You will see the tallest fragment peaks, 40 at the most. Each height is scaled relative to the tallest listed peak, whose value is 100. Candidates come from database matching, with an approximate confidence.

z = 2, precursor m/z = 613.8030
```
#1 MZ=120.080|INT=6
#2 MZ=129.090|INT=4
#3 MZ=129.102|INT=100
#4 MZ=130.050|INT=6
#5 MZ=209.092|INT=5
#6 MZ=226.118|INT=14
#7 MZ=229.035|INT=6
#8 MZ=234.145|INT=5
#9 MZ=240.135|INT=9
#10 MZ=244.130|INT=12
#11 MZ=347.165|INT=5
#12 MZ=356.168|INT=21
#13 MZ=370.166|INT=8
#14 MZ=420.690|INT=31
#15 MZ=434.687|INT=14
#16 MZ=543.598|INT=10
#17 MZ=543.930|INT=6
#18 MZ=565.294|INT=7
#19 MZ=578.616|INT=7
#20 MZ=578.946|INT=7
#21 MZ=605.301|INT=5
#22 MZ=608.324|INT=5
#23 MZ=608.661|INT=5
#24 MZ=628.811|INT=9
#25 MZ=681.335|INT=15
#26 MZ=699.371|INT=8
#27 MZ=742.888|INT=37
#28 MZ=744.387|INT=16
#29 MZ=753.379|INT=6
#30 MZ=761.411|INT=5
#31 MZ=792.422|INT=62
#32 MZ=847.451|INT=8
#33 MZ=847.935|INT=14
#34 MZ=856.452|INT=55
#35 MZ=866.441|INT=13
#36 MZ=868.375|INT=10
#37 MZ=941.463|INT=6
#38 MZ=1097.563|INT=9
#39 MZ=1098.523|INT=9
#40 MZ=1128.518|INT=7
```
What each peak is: y10 at 1098.523 | b2 +KD at 244.130 | b2-H2O at 226.118 | precursor-NH3^2+ at 605.301
Candidate: KDDALELQSHA - tentative
Measured neutral mass: 1225.591 Da

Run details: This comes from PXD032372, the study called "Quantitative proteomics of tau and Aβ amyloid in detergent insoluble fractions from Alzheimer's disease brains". The sample comes from Homo sapiens. Experimental condition: material: frontal cortex; clinical group: Alzheimer's disease. Digest: Lys-N. The measurements used Orbitrap Eclipse as the mass spectrometer and HCD for fragmentation.